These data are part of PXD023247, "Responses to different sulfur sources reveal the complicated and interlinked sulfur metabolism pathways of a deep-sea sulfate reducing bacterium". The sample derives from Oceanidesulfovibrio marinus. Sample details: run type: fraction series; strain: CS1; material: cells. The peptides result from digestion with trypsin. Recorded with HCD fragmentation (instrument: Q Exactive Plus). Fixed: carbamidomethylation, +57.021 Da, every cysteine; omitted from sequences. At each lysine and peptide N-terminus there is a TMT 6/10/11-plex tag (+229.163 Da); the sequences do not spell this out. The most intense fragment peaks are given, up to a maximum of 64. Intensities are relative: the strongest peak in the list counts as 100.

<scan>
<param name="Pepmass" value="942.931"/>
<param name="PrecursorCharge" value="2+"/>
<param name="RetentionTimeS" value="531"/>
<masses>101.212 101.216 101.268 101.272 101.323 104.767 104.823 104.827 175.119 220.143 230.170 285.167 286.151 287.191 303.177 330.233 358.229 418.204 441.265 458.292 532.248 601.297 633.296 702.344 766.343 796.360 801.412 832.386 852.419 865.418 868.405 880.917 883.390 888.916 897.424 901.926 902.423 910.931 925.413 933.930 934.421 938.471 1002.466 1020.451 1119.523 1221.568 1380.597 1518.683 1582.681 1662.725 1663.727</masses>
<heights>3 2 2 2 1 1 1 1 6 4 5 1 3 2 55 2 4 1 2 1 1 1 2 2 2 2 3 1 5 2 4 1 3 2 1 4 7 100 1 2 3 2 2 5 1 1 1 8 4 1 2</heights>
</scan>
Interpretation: GAM[Oxidation]CTVHSYTNDQR - firm, 99%
Modifications: oxidation on M3; Matched intensity: 82%; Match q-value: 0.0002; Protein's organism: Oceanidesulfovibrio marinus; Precursor neutral mass: 1883.847 Da
Matched peaks: y1 175.119; whole tag 230.170; y2-H2O 285.167; y2-NH3 286.151; b1 287.191; y2 303.177; a2 330.233; b2 358.229; y3 418.204; b3-CH4SO 441.265; y4 532.248; b4-CH4SO 601.297; y5 633.296; b5-CH4SO 702.344; b5 766.343; y6 796.360; b6-CH4SO 801.412; b6 865.418; y7 883.390; precursor-CH4SO++ 910.931; precursor-H2O++ 933.930; precursor-NH3++ 934.421; b7-CH4SO 938.471; b7 1002.466; y8 1020.451; y9 1119.523; y11 1380.597; b12-CH4SO 1518.683; b12 1582.681